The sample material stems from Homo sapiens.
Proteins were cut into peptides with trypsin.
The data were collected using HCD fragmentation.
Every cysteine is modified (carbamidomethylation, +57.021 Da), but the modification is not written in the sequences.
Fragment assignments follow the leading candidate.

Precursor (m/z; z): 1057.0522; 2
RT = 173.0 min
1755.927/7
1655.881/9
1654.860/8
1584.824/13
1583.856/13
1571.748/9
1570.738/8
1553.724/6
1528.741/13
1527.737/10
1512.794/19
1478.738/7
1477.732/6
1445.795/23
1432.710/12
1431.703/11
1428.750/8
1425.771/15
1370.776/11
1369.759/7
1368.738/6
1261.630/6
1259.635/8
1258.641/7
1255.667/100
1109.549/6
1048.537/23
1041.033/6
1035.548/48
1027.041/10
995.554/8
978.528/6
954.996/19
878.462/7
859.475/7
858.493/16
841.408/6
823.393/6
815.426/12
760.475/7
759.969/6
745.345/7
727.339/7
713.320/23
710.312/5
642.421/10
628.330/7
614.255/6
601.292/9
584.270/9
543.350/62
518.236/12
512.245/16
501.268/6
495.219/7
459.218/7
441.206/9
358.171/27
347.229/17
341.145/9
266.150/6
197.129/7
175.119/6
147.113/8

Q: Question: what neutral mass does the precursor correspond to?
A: 2112.090 Da; that is (m/z − 1.00728) times 2.

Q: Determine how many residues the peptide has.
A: Its length is 20 residues.

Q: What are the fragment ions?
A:
m/z 147.113: y1
m/z 197.129: int VP
m/z 341.145: b3-NH3
m/z 347.229: y3
m/z 358.171: b3
m/z 441.206: b4-H2O
m/z 459.218: b4
m/z 512.245: b5-H2O
m/z 543.350: y5
m/z 584.270: b6-NH3
m/z 601.292: b6
m/z 614.255: int PYHSE
m/z 628.330: y11++
m/z 642.421: y6
m/z 713.320: int PYHSEV
m/z 727.339: b8-H2O
m/z 745.345: b8
m/z 841.408: b9-NH3
m/z 858.493: y8
m/z 878.462: y17++
m/z 978.528: y9-NH3
m/z 995.554: y9
m/z 1048.537: parent-NH3++
m/z 1255.667: y11
m/z 1368.738: y12
m/z 1425.771: y13
m/z 1512.794: y14
m/z 1553.724: b15-NH3
m/z 1570.738: b15
m/z 1571.748: b15 13C
m/z 1583.856: y15
m/z 1654.860: y16
m/z 1755.927: y17

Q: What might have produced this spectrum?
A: [Carbamyl]-DAKTAASGIPYHSEVPVSLK
Estimated probability: 99%
Not ruled out: -

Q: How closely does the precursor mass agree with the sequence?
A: Calculated m/z: 1057.0498; error: +2.2 ppm.

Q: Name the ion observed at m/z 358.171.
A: m/z 358.171 is labelled b3, which refers to the first 3 residues (DAK), charge 1+.

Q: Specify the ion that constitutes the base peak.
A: m/z 1255.667 is due to y11, that is, the last 11 residues (PYHSEVPVSLK), charge 1+.